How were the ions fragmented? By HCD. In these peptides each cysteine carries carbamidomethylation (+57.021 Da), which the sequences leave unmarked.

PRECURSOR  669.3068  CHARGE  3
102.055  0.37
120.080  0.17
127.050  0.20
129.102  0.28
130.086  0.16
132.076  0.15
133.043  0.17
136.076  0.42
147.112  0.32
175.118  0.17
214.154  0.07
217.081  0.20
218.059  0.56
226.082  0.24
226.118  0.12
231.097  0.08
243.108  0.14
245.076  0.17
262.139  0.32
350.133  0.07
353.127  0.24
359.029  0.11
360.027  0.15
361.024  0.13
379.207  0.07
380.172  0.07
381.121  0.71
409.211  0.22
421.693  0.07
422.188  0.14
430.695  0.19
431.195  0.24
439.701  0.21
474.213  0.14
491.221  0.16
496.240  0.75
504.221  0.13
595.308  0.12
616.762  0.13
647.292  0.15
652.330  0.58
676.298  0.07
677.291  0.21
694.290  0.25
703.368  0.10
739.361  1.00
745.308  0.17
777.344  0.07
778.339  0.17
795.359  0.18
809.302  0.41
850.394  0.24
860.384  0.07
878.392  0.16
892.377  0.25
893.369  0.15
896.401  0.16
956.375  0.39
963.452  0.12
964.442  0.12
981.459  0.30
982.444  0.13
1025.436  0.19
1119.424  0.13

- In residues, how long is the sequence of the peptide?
  Its length is 18 residues.

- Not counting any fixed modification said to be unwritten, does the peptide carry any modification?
  None.

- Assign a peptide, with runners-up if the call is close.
  QIHEADTTENQSGVSFDK
Probability: 99%

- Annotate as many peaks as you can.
  102.055 immonium E
120.080 immonium F
129.102 y1-H2O
130.086 y1-NH3
147.112 y1
214.154 a2
217.081 internal DT
231.097 internal TE
243.108 internal NQ
262.139 y2
350.133 internal SFD
379.207 b3
409.211 y3
439.701 b8-H2O++
491.221 b4-NH3
496.240 y4
504.221 b9-H2O++
595.308 y5
652.330 y6
676.298 b6-H2O
677.291 b6-NH3
739.361 y7
777.344 b7-H2O
778.339 b7-NH3
795.359 b7
850.394 y8-NH3
878.392 b8-H2O
896.401 b8
963.452 y9-H2O
964.442 y9-NH3
981.459 y9

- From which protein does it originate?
  Sodium/potassium-transporting ATPase subunit alpha-1 (ATP1A1, P05023), residues 396 to 413.

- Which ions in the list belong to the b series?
  b3, b7 and b8.